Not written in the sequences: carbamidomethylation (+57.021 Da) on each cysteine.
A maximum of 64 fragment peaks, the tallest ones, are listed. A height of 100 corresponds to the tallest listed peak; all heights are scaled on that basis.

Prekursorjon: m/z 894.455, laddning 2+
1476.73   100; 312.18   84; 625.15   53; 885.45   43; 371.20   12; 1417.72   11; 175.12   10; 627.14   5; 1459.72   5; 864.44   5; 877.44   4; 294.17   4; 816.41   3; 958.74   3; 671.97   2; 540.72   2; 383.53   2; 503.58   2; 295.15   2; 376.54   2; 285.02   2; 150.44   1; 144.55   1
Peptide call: RVDEFNLVSSTIDHR
How sure: probable
Theoretical neutral mass: 1786.8962 Da
Share of listed intensity explained: 77%
Cleavages seen: 4 of 14
From protein: Isoform 1 of SNF1-related protein kinase catalytic subunit alpha KIN10 (KIN10, Q38997-1)
Species: Arabidopsis thaliana
Precursor neutral mass: 1786.895 Da
Explained peaks:
m/z 1476.73: b13
m/z 312.18: y2
m/z 885.45: parent-H2O++
m/z 371.20: b3
m/z 1417.72: y12
m/z 175.12: y1
m/z 1459.72: b13-NH3
m/z 294.17: y2-H2O
m/z 816.41: y14++
m/z 295.15: y2-NH3

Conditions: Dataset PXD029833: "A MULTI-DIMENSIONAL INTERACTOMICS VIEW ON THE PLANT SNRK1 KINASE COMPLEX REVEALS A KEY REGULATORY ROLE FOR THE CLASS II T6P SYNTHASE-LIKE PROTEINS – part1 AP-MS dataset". The sample was sourced from Arabidopsis thaliana. Protease for the digest: trypsin.